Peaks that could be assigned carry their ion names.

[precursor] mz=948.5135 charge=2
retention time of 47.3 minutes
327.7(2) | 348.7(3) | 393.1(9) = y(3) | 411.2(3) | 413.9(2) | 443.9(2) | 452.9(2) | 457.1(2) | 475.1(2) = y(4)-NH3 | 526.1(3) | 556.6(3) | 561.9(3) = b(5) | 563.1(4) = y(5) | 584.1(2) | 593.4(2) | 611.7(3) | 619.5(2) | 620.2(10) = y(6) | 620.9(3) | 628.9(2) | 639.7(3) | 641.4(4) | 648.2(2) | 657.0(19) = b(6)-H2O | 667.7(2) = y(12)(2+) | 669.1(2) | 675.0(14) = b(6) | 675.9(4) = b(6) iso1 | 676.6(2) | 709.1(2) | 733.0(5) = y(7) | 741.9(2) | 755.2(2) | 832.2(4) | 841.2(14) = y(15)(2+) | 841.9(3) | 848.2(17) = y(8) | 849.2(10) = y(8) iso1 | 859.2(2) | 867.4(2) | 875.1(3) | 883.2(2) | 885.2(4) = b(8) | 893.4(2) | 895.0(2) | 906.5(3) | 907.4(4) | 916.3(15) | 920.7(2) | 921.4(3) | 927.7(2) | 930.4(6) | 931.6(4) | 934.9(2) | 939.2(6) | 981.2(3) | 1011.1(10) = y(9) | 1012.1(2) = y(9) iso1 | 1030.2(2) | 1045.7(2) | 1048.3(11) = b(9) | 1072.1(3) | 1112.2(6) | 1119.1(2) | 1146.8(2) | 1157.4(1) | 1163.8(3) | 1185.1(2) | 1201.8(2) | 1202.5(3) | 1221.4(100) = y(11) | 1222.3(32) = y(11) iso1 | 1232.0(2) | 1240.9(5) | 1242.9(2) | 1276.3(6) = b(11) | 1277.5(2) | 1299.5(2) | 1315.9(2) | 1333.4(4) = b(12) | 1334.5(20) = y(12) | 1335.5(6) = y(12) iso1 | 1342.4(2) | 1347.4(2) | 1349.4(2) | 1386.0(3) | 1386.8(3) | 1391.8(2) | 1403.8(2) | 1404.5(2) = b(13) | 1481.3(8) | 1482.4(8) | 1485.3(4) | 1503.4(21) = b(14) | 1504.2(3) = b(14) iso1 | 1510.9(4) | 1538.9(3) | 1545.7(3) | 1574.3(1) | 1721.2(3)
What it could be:
1) LTSIM(+15.99)LPLYDIGAVAM(+15.99)R [0.99]
Elemental formula: C84H142N20O25S2
Precursor mass error: +12.0 ppm
Bond coverage: 10 of 16
From protein: Catabolite control protein A (C8U37_109115, A0A2T5IKK2)
Residues: 288-304
Organism: Trichococcus patagoniensis
Observed mass: 1895.012 Da
Order not shown by the fragments: L1-T2, S3-M5, P7-L8, A15-R17

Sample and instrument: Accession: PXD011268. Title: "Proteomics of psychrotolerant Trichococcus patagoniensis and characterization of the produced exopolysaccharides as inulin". Sampled organism(s): Trichococcus patagoniensis. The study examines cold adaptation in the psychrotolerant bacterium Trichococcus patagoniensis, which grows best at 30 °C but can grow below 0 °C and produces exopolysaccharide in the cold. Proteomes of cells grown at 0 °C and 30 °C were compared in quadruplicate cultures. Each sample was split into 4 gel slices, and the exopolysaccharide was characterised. The sample: strain: DSM 18806T; material: cells; treatment: growth at 0 °C; extract: French press lysate, in-gel tryptic digest; fraction: gel slice c. Proteins were digested with trypsin. Acquisition details: instrument LTQ Orbitrap, fragmentation CID. Fragment tolerance: 0.5 m/z.